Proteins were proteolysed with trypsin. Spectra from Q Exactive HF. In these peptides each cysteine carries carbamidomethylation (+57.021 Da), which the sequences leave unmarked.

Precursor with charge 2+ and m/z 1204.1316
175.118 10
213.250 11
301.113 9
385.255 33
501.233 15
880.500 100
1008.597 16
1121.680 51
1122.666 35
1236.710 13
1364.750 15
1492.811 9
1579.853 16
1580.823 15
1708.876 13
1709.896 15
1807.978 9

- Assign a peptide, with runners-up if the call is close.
  LSQGDVVESGAGADIKPGNNLPLR - 0.99

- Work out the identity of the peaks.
  y1 (175.118), internal QGD (301.113), y3 (385.255), b5 (501.233), y8 (880.500), y9 (1008.597), y10 (1121.680), y11 (1236.710), y13 (1364.750), y15 (1492.811), y16 (1579.853), y17 (1708.876), y18 (1807.978)